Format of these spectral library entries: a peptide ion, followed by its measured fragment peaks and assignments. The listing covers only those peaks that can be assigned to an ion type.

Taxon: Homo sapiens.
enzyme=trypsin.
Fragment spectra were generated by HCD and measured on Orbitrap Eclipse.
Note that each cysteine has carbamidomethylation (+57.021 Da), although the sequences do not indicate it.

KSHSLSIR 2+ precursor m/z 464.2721
m/z 175.119; abundance 25; id y1
m/z 225.097; abundance 14; id internal-SH
m/z 347.703; abundance 25; id y6-H2O²⁺
m/z 356.708; abundance 46; id y6²⁺
m/z 375.237; abundance 16; id y3
m/z 400.225; abundance 36; id y7²⁺
m/z 455.266; abundance 29; id p-H2O²⁺
m/z 455.764; abundance 36; id p-NH3²⁺
m/z 575.348; abundance 73; id y5
m/z 712.411; abundance 52; id y6
m/z 799.436; abundance 100; id y7
Posterior probability: 99%

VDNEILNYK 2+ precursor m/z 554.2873
m/z 129.103; abundance 65; id y1-H2O
m/z 136.076; abundance 83; id immonium Y
m/z 147.112; abundance 31; id y1
m/z 187.109; abundance 51; id a2
m/z 215.102; abundance 71; id b2
m/z 228.133; abundance 42; id internal-LN
m/z 244.092; abundance 31; id internal-NE
m/z 310.176; abundance 30; id y2
m/z 424.212; abundance 50; id y3
m/z 472.204; abundance 27; id internal-DNEI
m/z 537.305; abundance 100; id y4
m/z 650.382; abundance 51; id y5
m/z 779.421; abundance 47; id y6
m/z 893.468; abundance 67; id y7
m/z 1008.498; abundance 94; id y8
Posterior probability: 99%